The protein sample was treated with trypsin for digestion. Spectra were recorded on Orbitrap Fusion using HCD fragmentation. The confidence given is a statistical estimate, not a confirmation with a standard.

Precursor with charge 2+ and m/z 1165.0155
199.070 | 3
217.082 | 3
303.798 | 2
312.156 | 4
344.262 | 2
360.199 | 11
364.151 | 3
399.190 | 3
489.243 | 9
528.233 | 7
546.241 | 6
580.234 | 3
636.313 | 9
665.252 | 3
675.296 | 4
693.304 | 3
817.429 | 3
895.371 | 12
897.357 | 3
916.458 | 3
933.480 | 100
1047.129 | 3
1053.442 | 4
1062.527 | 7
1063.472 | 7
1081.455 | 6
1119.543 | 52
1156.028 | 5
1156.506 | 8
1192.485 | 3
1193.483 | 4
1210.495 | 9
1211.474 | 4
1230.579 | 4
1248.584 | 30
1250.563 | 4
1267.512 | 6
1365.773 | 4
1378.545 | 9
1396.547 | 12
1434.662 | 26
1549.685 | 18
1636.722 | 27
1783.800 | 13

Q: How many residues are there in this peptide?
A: 20 residues long.

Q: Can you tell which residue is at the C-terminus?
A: Arginine, written R.

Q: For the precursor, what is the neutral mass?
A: Neutral mass: 2328.016 Da; formula: (m/z − 1.00728) × 2.

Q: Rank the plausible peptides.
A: LSESEFSDWEGEPSLFEGQR
Est. probability: 99%

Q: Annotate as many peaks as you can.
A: int. SE-H2O at 199.070, int. SE at 217.082, b3-H2O at 312.156, y3 at 360.199, int. SEF at 364.151, b4-H2O at 399.190, y4 at 489.243, b5-H2O at 528.233, b5 at 546.241, y5 at 636.313, b6-H2O at 675.296, b6 at 693.304, b8 at 895.371, y8-NH3 at 916.458, y8 at 933.480, y9 at 1062.527, b9 at 1081.455, y10 at 1119.543, p-H2O²⁺ at 1156.028, p-NH3²⁺ at 1156.506, b10-H2O at 1192.485, b10-H2O 13C at 1193.483, b10 at 1210.495, y11-H2O at 1230.579, y11 at 1248.584, b11 at 1267.512, b12-H2O at 1378.545, b12 at 1396.547, y12 at 1434.662, y13 at 1549.685, y14 at 1636.722, y15 at 1783.800